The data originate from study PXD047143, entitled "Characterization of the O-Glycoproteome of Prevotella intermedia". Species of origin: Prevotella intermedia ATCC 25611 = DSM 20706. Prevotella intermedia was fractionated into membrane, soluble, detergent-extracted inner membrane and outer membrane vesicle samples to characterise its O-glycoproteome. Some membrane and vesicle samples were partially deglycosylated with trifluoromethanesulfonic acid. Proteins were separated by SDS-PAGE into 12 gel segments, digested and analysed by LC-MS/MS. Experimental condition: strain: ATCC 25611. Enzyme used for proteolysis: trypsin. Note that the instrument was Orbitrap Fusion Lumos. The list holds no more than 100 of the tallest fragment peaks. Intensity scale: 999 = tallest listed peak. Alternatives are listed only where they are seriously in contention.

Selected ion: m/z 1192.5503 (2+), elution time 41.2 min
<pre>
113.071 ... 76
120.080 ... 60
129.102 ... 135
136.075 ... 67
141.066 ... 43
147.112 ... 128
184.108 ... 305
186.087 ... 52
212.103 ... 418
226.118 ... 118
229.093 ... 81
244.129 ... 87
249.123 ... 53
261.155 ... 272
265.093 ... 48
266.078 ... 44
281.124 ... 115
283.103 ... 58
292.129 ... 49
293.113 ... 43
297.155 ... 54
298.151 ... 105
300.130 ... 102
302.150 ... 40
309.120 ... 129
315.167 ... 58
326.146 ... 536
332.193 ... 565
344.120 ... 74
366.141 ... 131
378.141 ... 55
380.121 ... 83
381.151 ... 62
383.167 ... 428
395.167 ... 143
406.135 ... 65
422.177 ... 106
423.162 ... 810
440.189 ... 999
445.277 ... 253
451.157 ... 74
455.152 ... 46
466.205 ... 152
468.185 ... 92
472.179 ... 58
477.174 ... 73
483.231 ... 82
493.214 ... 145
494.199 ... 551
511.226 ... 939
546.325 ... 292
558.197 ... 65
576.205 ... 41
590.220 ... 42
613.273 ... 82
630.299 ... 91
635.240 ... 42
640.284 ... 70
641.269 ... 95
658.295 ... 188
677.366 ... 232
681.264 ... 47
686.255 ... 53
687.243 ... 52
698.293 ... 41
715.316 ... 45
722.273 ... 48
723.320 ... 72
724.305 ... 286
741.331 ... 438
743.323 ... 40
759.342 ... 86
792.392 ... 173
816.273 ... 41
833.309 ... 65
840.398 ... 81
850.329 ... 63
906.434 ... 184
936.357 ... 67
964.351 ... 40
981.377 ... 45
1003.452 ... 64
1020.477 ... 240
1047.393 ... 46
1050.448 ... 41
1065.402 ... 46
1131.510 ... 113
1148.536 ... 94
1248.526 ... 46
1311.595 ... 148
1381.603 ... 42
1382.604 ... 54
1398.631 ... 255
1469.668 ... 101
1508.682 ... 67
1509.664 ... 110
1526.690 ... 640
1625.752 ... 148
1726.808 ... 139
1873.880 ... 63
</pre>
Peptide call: [Delta:H(2)C(2)]-NANGGAFTVGASYQNNDMTIANK (confidence 0.70) / another sequence or form (confidence 0.30)
Measured neutral mass: 2383.086 Da
Matched peaks: 147.112 [y1], 261.155 [y2], 332.193 [y3], 445.277 [y4], 546.325 [y5], 677.366 [y6], 792.392 [y7], 906.434 [y8], 1020.477 [y9], 1148.536 [y10], 1311.595 [y11], 1398.631 [y12], 1469.668 [y13], 1526.690 [y14], 1625.752 [y15], 1726.808 [y16], 1873.880 [y17], 141.066 [b1], 212.103 [b2], 326.146 [b3], 383.167 [b4], 440.189 [b5], 511.226 [b6], 658.295 [b7], 759.342 [b8], 129.102 [y1-18], 244.129 [y2-17], 315.167 [y3-17], 1003.452 [y9-17], 1131.510 [y10-17], 1381.603 [y12-17], 1508.682 [y14-18], 1509.664 [y14-17], 309.120 [b3-17], 366.141 [b4-17], 422.177 [b5-18], 423.162 [b5-17], 493.214 [b6-18], 494.199 [b6-17], 640.284 [b7-18], 641.269 [b7-17], 741.331 [b8-18], 840.398 [b9-18], 113.071 [a1], 184.108 [a2], 298.151 [a3], 483.231 [a6], 630.299 [a7], 186.087 [int AN], 229.093 [int NN], 249.123 [int FT], 292.129 [int YQ], 300.130 [int ANGG], 344.120 [int NND], 472.179 [int QNND], 120.080 [immonium F], 136.075 [immonium Y], 1382.604 [y12-17 M+1]